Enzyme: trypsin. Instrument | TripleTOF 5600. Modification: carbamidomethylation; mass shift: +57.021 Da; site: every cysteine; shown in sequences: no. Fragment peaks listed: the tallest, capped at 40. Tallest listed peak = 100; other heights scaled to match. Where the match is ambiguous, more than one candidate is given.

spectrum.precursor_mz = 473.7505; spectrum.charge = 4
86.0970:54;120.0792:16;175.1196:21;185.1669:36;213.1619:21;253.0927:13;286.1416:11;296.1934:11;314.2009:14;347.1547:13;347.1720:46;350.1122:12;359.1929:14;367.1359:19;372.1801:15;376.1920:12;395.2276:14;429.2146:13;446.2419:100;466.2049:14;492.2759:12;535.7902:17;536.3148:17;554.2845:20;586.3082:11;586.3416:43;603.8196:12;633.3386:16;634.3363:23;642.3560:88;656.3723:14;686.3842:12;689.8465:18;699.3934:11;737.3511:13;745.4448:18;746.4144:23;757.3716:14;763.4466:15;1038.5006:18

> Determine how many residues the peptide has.
It contains 18 residues.

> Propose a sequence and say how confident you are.
LVTSIGDVVNHDPVVGDR [99%]

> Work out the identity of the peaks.
immonium L/I	86.10
y1+	175.12
a2+	185.17
b2+	213.16
int. HD	253.09
int. IGD	286.14
b3-H2O+	296.19
b3+	314.20
y3+	347.17
int. TSIG	359.19
int. NHD	367.14
y4-NH3+	429.21
y4+	446.24
int. VNHD	466.20
y10++	554.28
y11++	603.82
y6+	642.36
b7+	686.38
y13++	689.85
y7+	757.37

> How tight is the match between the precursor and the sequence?
The calculated value is m/z 473.7523, and the resulting error is -3.7 ppm.

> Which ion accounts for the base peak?
The m/z 446.2419 peak is y4+, meaning the last 4 residues (VGDR), charge 1+.

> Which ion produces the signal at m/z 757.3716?
m/z 757.3716 = y7+; the last 7 residues (DPVVGDR), charge 1+.

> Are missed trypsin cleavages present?
It has none.